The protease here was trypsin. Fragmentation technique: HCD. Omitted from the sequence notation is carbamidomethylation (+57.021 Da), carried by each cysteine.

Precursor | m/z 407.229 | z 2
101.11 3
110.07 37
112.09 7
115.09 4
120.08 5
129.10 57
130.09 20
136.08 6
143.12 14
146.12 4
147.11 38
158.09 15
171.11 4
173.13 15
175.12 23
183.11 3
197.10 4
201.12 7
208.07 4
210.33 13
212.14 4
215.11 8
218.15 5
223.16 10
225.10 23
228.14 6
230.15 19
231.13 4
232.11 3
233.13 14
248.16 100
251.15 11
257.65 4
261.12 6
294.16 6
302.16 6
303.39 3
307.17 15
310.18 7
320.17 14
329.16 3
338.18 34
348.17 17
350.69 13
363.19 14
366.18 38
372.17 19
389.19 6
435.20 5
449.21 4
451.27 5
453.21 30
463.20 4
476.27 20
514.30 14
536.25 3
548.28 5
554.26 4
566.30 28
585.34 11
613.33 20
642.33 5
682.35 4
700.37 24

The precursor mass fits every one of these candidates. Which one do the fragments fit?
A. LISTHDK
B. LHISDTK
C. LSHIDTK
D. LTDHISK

Answer: C
How many b and y ions match? 3 for A, 8 for B, 12 for C and 3 for D.

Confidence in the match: confident, 99%
Ion assignments: 101.11 = immonium K, 110.07 = immonium H, 129.10 = y1-H2O, 130.09 = y1-NH3, 147.11 = y1, 173.13 = a2, 183.11 = b2-H2O, 197.10 = SH-CO internal, 201.12 = b2, 223.16 = HI-CO internal, 225.10 = SH internal, 230.15 = y2-H2O, 231.13 = y2-NH3, 248.16 = y2, 251.15 = HI internal, 307.17 = y5^2+, 320.17 = b3-H2O, 338.18 = b3, 350.69 = y6^2+, 363.19 = y3, 366.18 = HID internal, 451.27 = b4, 453.21 = SHID internal, 476.27 = y4, 548.28 = b5-H2O, 566.30 = b5, 613.33 = y5, 682.35 = y6-H2O, 700.37 = y6